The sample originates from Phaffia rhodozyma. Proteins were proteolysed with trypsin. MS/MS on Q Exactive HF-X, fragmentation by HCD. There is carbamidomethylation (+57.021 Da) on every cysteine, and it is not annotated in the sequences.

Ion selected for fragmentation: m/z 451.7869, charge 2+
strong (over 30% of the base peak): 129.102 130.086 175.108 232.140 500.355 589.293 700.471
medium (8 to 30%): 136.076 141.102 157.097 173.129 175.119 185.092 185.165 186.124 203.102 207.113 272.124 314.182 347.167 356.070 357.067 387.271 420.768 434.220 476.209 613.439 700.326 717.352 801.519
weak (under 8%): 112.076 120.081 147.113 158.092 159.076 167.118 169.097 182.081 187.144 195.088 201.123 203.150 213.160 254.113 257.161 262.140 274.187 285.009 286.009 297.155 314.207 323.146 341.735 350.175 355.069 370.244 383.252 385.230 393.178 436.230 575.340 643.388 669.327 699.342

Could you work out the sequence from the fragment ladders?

The neutral mass is 901.559 Da for the 2+ precursor at m/z 451.7869.

The y ladder begins at 19.018 (water plus a proton) and is read from the C-terminus:
y1 175.119: +156.101 = R
y2 274.187: +99.068 = V
y3 387.271: +113.084 = L/I
y4 500.355: +113.084 = L/I
y5 613.439: +113.084 = L/I
y6 700.471: +87.032 = S
y7 801.519: +101.048 = T
From the final y ion to the whole peptide (MH+): 101.05 = T

For the matched peptide, TTSLILVR, the calculated mass is 901.560 Da. The mass differences alone cannot distinguish L from I.

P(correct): 99%
Peak identities: 175.119 = y(1), 274.187 = y(2), 387.271 = y(3), 500.355 = y(4), 613.439 = y(5), 700.471 = y(6), 801.519 = y(7), 203.102 = b(2), 158.092 = y(1)-NH3, 257.161 = y(2)-NH3, 370.244 = y(3)-NH3, 341.735 = y(6)-H2O²⁺, 185.092 = b(2)-H2O, 272.124 = b(3)-H2O, 175.108 = a(2), 262.140 = a(3), 314.207 = int SLI